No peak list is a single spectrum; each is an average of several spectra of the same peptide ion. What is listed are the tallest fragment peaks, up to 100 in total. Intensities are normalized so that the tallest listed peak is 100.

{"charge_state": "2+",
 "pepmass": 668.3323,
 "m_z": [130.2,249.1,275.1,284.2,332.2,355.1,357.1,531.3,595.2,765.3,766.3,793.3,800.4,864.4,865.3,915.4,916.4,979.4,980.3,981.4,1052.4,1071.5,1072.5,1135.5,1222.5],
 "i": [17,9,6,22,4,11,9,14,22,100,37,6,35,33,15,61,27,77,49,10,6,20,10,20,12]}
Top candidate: LSGVDVGIDM[Oxidation]GTR
Conf.: secure, 99%
PTMs: oxidation on M10 | Chemical formula: C54H94N16O21S | Monoisotopic mass: 1334.6500 Da | Share of listed intensity explained: 61% | Order not fixed by the main ion series: G3-V4, D9-R13
Fragment assignments:
y6^2: 355.1
b4: 357.1
y5: 595.2
y7: 765.3
y7 isotope: 766.3
y8: 864.4
y8 isotope: 865.3
y9: 979.4
y9 isotope: 980.3
y11: 1135.5
y12: 1222.5

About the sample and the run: Organism: Zea mays. The method of fragmentation was HCD. Fragment masses are of low resolution, good to about 0.5 m/z.